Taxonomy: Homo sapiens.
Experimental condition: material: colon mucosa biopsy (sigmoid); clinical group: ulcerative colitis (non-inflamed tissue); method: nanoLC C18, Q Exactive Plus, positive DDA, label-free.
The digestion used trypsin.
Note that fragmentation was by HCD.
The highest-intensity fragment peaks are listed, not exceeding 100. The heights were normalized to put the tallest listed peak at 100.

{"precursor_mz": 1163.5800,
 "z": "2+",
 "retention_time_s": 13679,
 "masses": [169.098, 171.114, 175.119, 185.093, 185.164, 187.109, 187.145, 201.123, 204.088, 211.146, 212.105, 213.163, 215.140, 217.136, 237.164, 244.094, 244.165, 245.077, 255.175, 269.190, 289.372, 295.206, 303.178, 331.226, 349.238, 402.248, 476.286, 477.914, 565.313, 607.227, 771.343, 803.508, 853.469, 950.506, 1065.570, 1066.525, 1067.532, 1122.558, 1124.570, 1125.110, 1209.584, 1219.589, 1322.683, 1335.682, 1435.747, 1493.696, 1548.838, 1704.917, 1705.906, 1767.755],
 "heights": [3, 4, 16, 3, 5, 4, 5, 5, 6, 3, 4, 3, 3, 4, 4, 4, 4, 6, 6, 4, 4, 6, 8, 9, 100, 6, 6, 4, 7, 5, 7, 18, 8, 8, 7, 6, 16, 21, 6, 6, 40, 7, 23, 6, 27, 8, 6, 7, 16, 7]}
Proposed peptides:
1. GLQ(+0.98)DFDTLLLSGDGNTLYVGAR (0.80)
2. GLQDFDTLLLSGDGNTLYVGAR as its M+1 isotope (0.15)
Either deamidation, or the instrument picked a heavier isotope.
Protein match: Semaphorin-4A (SEMA4A, Q9H3S1) | Residues: 60-81 | Organism: Homo sapiens | Measured neutral mass: 2325.145 Da
Fragment ions, assuming the first: y12 1209.584; y14 1435.747; y13 1322.683; y11 1122.558; y1 175.119; y9 950.506; y3 303.178; y5 565.313; y15 1548.838; y4 402.248; b2 171.114